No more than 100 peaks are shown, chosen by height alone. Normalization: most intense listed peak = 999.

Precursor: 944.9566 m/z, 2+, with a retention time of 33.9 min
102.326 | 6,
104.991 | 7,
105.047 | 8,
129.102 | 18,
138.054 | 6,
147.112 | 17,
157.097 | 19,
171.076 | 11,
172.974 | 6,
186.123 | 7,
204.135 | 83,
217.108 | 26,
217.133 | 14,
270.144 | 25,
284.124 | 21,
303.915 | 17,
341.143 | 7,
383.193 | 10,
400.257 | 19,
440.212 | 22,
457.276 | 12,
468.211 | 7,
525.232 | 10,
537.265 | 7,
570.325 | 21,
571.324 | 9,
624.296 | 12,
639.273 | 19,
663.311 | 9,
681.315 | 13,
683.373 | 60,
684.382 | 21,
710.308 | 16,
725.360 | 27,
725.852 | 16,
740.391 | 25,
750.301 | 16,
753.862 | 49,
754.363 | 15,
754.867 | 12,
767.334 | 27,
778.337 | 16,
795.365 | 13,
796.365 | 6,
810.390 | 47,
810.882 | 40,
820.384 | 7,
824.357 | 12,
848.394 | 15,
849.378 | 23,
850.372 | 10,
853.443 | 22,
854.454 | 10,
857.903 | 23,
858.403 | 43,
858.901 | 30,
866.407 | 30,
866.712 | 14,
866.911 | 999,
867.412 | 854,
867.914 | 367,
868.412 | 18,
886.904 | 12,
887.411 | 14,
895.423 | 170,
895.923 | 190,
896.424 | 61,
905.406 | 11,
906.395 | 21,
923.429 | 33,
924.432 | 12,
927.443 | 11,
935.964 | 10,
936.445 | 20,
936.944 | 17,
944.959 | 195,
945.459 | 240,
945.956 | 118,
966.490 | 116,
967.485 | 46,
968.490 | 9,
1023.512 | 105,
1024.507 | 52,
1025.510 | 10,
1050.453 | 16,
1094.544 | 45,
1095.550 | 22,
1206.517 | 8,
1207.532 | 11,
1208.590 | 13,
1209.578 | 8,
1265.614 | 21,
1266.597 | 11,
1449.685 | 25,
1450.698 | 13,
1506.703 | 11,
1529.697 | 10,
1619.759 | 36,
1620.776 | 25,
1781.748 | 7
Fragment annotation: y1+ at 147.112, y2+ at 204.135, y4+ at 400.257, y5+ at 457.276, y6+ at 570.325, y7+ at 683.373, y8+ at 740.391, y9+ at 853.443, y10+ at 966.490, y11+ at 1023.512, y12+ at 1094.544, y13+ at 1208.590, y14+ at 1265.614, y16+ at 1449.685, y16++ at 725.360, y17+ at 1506.703, y17++ at 753.862, y18+ at 1619.759, y18++ at 810.390, y19++ at 866.911, y20++ at 895.423, b2+ at 157.097, b3+ at 270.144, b4+ at 383.193, b5+ at 440.212, b6+ at 537.265, b7+ at 624.296, b8+ at 681.315, b9+ at 795.365, b10+ at 866.407, b11+ at 923.429, b14+ at 1206.517, y2-H2O+ at 186.123, y19-H2O++ at 857.903, y19-NH3++ at 858.403, y20-NH3++ at 886.904, b8-H2O+ at 663.311, b9-NH3+ at 778.337, b10-H2O+ at 848.394, b10-NH3+ at 849.378, b11-H2O+ at 905.406, b11-NH3+ at 906.395, a2+ at 129.102, prec-H2O++ at 935.964, prec-NH3++ at 936.445, prec++ at 944.959, int(GP[Oxidation]) at 171.076, int(GP[Oxidation]P[Oxidation]) at 284.124, int(GP[Oxidation]P[Oxidation]G) at 341.143, int(P[Oxidation]P[Oxidation]GPS) at 468.211, int(P[Oxidation]P[Oxidation]GPSG) at 525.232, y6+ iso1 at 571.324, y7+ iso1 at 684.382, y17++ iso1 at 754.363, y17++ iso2 at 754.867, b9+ iso1 at 796.365, y9+ iso1 at 854.454, y19-NH3++ iso1 at 858.901, y19++ iso1 at 867.412, y19++ iso2 at 867.914, y19++ iso3 at 868.412, y20-NH3++ iso1 at 887.411, y20++ iso1 at 895.923, y20++ iso2 at 896.424, b11+ iso1 at 924.432, prec-NH3++ iso1 at 936.944, prec++ iso1 at 945.459, prec++ iso2 at 945.956, y10+ iso1 at 967.485, y10+ iso2 at 968.490, y11+ iso1 at 1024.507, y11+ iso2 at 1025.510, y12+ iso1 at 1095.550, y16+ iso1 at 1450.698, y18+ iso1 at 1620.776
Top candidate: VGP[Oxidation]P[Oxidation]GPSGNAGP[Oxidation]P[Oxidation]GP[Oxidation]P[Oxidation]GPVGK 0.90
Chemical formula: C80H125N23O30
Calculated mass: 1887.8963 Da
Explained intensity: 93%
Bonds covered: 19 of 20
Precursor neutral mass: 1887.899 Da

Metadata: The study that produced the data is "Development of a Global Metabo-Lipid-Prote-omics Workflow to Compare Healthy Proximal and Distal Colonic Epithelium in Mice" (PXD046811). The biological source of the sample is Mus musculus. Sample details: genotype: wild type; health: healthy. Digestion enzyme: trypsin. Instrument: Q Exactive HF-X, HCD.